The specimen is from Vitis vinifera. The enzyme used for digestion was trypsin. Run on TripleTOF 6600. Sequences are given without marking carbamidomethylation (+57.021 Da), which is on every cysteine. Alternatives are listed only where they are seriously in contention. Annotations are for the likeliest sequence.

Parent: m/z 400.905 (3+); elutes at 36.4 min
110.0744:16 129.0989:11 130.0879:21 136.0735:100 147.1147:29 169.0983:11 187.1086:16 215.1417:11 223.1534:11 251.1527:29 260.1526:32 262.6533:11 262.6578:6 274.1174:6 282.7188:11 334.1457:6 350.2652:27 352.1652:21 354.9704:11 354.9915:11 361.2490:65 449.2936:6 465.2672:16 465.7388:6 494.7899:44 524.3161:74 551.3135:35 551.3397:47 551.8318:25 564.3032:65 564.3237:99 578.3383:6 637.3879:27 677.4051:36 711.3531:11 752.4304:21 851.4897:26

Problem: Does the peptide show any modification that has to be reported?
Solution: The answer is no.

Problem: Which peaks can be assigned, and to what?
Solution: Imm-Y (136.0735) | b5 (564.3237) | y4 (524.3161) | y3 (361.2490) | y8^2+ (494.7899) | b6 (677.4051) | y9^2+ (551.3135) | y1 (147.1147) | int IH (251.1527) | y5 (637.3879) | y7 (851.4897) | y1-NH3 (130.0879) | int HVD (352.1652) | y6 (752.4304) | Imm-H (110.0744) | int TI (215.1417) | y4^2+ (262.6578) | b4 (449.2936)

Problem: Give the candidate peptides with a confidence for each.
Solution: VIHVDIYTIK - confident